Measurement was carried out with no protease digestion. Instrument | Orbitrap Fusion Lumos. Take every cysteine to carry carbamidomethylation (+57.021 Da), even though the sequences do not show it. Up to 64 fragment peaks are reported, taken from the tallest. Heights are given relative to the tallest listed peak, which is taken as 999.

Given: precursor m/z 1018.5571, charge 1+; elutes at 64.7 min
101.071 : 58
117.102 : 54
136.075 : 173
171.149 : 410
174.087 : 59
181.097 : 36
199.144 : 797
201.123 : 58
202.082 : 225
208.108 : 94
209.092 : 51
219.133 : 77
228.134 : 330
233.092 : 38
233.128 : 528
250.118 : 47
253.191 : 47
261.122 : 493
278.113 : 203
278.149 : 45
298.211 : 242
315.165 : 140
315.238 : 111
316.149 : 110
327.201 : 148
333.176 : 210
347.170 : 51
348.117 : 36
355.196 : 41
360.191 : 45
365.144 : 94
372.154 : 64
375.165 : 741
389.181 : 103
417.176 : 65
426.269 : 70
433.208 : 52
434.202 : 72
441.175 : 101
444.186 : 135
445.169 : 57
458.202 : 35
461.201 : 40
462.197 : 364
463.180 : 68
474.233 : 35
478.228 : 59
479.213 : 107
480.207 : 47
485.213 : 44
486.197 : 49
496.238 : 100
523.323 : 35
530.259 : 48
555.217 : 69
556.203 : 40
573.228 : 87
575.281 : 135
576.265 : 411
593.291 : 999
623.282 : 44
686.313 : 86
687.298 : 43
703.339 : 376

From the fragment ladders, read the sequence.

With a charge of 1+, the precursor at m/z 1018.5571 amounts to 1017.550 Da as a neutral molecule.

From the C-terminus, the y series, with water plus one proton (19.018) as its origin:
y2 219.133: +200.115 = possibly L/I + S, or T + V
y3 333.176: +114.043 = N
y4 496.238: +163.062 = Y
y5 593.291: +97.053 = P
MH+ minus the last y ion: 425.27 = a gap, left open

b ladder (N-terminus first), start = proton (1.007):
b2 199.144: +198.137 = a mass that would fit V + V
b3 298.211: +99.067 = V
b4 426.269: +128.058 = Q
b5 523.323: +97.054 = P

These singly charged ions give only part of the sequence: <gap 198.137>VQPYN<gap 200.115>.

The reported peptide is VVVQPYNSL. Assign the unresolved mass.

The gap of 198.137 is VV, calculated 198.137.
The gap of 200.115 is SL, calculated 200.116.
The whole peptide comes to 1017.549 Da, against 1017.550 measured.

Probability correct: 0.99
Peak assignments: y2 +SL = 219.133, y3 +N = 333.176, y4 +Y = 496.238, y5 +P = 593.291, b2 +VV = 199.144, b3 +V = 298.211, b4 +Q = 426.269, b5 +P = 523.323, y2-H2O = 201.123, y3-H2O = 315.165, y4-H2O = 478.228, y4-NH3 = 479.213, y5-H2O = 575.281, y5-NH3 = 576.265, y6-H2O = 703.339, a2 = 171.149, NS-CO internal = 174.087, NS internal = 202.082, VQ internal = 228.134, PY-CO internal = 233.128, YN-CO internal = 250.118, PY internal = 261.122, YN internal = 278.113, VVQ internal = 327.201, YNS internal = 365.144, PYN internal = 375.165, QPY internal = 389.181, PYNS internal = 462.197, Imm-Q = 101.071, Imm-Y = 136.075